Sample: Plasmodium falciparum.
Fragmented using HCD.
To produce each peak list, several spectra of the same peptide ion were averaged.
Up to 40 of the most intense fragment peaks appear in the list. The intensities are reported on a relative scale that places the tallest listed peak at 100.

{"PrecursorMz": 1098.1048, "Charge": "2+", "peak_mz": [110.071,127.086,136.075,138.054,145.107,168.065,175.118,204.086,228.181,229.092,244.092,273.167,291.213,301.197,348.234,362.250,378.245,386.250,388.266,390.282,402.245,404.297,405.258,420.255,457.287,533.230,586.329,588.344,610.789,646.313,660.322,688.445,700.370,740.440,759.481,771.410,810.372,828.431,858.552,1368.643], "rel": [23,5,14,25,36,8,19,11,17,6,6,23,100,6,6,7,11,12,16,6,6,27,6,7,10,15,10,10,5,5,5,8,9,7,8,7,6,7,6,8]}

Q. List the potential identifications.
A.
1. [+144.1021]-QIAENAGHEGSVVAGNILK[+144.1021] (0.99)

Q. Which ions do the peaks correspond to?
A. 110.071: Imm-H | 145.107: cleaved tag | 244.092: int EN | 273.167: b(1) | 291.213: y(1) | 386.250: b(2) | 404.297: y(2) | 457.287: b(3) | 586.329: b(4) | 610.789: b(11)-18^2 | 660.322: b(12)-18^2 | 688.445: y(5) | 700.370: b(5) | 759.481: y(6) | 771.410: b(6) | 828.431: b(7) | 858.552: y(7)

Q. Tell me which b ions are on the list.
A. b1, b2, b3, b4, b5, b6 and b7.

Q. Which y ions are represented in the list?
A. y1, y2, y5, y6 and y7.